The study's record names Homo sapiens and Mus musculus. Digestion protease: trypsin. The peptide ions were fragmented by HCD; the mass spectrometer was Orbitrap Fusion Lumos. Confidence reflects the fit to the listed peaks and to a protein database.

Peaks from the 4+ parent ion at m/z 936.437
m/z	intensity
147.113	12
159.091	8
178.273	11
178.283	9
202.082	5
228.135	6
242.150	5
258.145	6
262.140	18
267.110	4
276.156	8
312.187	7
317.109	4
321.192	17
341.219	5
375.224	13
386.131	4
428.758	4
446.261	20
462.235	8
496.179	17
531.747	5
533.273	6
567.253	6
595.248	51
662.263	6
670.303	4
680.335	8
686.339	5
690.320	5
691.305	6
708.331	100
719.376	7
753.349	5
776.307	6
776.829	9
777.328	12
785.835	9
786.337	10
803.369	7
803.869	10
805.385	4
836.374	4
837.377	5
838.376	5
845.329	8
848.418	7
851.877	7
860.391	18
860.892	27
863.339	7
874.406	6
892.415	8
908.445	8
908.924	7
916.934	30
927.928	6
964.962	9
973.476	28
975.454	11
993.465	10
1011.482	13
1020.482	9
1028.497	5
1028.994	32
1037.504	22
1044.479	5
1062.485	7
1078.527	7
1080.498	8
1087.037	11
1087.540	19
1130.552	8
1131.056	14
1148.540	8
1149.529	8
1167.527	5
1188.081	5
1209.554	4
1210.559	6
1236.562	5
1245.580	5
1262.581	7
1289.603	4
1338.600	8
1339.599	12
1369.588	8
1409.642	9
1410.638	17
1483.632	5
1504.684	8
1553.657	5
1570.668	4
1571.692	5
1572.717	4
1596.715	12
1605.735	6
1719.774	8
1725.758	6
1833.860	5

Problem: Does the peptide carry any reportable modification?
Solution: Yes, this peptide carries carbamidomethylation on C28.

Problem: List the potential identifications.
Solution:
1) NDEHVLPSTSSSDNSVQLLNTNQNHYEC[Carbamidomethyl]IALDK, almost certain, 99%

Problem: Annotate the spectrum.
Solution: 708.33 is b6; 595.25 is b5; 1028.99 is y17-NH3 2+; 916.93 is y15 2+; 973.48 is y16 2+; 860.89 is y14 2+ M+1; 1037.50 is y17 2+; 446.26 is y4; 1087.54 is y18 2+ M+1; 262.14 is y2; 860.39 is y14 2+; 496.18 is b4; 1131.06 is y19 2+ M+1; 375.22 is y3; 1011.48 is y8; 777.33 is b15-NH3 2+; 147.11 is y1; 1087.04 is y18 2+; 975.45 is b9-H2O; 786.34 is b15 2+ M+1; 993.47 is b9; 803.87 is y13 2+ M+1; 785.84 is b15 2+; 964.96 is y16-NH3 2+; 776.83 is b15-H2O 2+; 1369.59 is b13; 1080.50 is b10; 1504.68 is y12; 892.42 is b8; 680.34 is a6; 1719.77 is y14; 1148.54 is y9; 1130.55 is y19 2+; 1262.58 is y10; 803.37 is y13 2+; 1062.49 is b10-H2O; 848.42 is y7; 719.38 is y6; 1078.53 is y18-NH3 2+; 851.88 is y14-NH3 2+; 228.14 is VQ internal; 691.31 is b6-NH3; 567.25 is a5; 874.41 is b8-H2O; 1605.74 is y13; 1167.53 is b11; 1028.50 is y17-H2O 2+; 242.15 is QL internal; 202.08 is a2; 531.75 is b10-H2O 2+; 341.22 is VQL internal; 690.32 is b6-H2O; 1483.63 is b14; 805.39 is b7; 267.11 is EH internal; 317.11 is SDN internal; 1570.67 is b15

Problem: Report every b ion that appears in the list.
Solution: b4, b5, b6, b7, b8, b9, b10, b11, b13, b14 and b15.